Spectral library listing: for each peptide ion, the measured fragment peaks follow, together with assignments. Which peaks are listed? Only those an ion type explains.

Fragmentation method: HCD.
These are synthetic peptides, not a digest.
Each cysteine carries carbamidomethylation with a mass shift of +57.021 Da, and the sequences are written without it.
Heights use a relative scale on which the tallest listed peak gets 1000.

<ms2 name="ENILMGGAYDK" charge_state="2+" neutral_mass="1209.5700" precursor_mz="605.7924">
<mass>102.055 129.102 130.086 136.076 147.113 199.181 200.139 207.113 216.098 217.137 226.082 227.067 227.176 228.135 235.108 244.093 245.132 262.140 329.182 339.166 341.218 357.177 425.203 427.708 442.266 452.251 453.232 470.261 484.249 496.242 553.263 573.310 583.293 597.273 601.301 610.283 640.314 697.334 741.324 836.402 854.408 967.492 1081.541</mass>
<relInt>11 23 11 17 51 24 18 19 35 13 146 23 32 16 12 495 11 58 45 377 15 354 73 23 21 331 15 116 22 22 92 13 35 41 34 965 11 11 1000 10 780 197 11</relInt>
<ann>"a1" "y1-H2O" "y1-NH3" "imm(Y)" "y1" "IL-CO internal" "NI-CO internal" "AY-CO internal" "a2" "LM-CO internal" "b2-H2O" "b2-NH3" "IL internal" "NI internal" "AY internal" "b2" "LM internal" "y2" "a3" "b3-H2O" "NIL internal" "b3" "y3" "y8++" "a4" "b4-H2O" "b4-NH3" "b4" "y9++" "y4" "y5" "a5" "b5-H2O" "prec-NH3++" "b5" "y6" "b6-H2O" "b7-H2O" "y7" "y8-H2O" "y8" "y9" "y10"</ann>
</ms2>
Confidence: 99%

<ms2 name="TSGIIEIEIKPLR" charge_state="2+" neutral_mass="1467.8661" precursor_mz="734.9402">
<mass>175.119 246.108 331.195 359.192 385.254 472.277 513.351 555.849 601.324 612.391 626.435 640.902 684.426 725.942 755.473 843.452 868.564 956.526 997.600 1110.696 1280.804</mass>
<relInt>205 247 484 632 570 221 270 614 264 216 376 423 138 139 610 225 666 148 871 1000 124</relInt>
<ann>"y1" "b3" "a4" "b4" "y3" "b5" "y4" "y9++" "b6" "y10++" "y5" "y11++" "y12++" "prec-H2O++" "y6" "b8" "y7" "b9" "y8" "y9" "y11"</ann>
</ms2>
Confidence: 99%

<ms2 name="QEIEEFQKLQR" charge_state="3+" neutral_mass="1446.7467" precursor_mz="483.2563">
<mass>120.081 175.119 230.114 240.098 241.082 243.134 258.109 272.682 303.178 328.198 354.167 397.556 410.246 416.262 465.762 474.768 477.254 530.284 539.289 544.357 595.831 611.268 651.348 660.353 672.417</mass>
<relInt>17 13 17 11 40 22 17 18 20 10 29 62 84 49 51 170 1000 130 318 45 208 25 13 29 15</relInt>
<ann>"imm(F)" "y1" "a2" "b2-H2O" "b2-NH3" "EI internal" "b2" "y4++" "y2" "y5-NH3++" "b3-NH3" "y9+++" "y6++" "y3" "y7-H2O++" "y7++" "prec-H2O+++" "y8-H2O++" "y8++" "y4" "y9++" "b5-H2O" "y10-H2O++" "y10++" "y5"</ann>
</ms2>
Confidence: 99%